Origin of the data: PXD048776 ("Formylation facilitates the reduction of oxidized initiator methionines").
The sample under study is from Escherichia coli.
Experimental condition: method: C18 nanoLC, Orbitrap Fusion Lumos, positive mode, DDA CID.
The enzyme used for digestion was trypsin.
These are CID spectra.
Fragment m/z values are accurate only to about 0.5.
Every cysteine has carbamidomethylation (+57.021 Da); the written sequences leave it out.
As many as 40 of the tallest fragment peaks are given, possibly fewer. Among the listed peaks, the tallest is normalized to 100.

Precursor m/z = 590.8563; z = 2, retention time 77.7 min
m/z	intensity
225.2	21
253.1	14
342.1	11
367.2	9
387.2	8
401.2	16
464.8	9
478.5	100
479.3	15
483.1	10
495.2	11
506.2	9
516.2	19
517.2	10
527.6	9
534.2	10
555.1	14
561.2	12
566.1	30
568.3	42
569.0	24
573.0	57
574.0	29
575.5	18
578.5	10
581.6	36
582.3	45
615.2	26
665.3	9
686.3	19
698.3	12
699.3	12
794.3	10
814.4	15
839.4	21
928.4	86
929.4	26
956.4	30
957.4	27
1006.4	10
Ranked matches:
* (+26.02)-LINQAVEIVR | 0.60
Neutral mass: 1179.698 Da
Marked peaks: 225.2 is a2, 253.1 is b2, 367.2 is b3, 387.2 is y3, 464.8 is y8^2, 495.2 is b4, 516.2 is y4, 566.1 is b5, 581.6 is prec-18^2, 615.2 is y5, 665.3 is b6, 686.3 is y6, 794.3 is b7, 814.4 is y7, 928.4 is y8, 929.4 is y8 M+1, 1006.4 is b9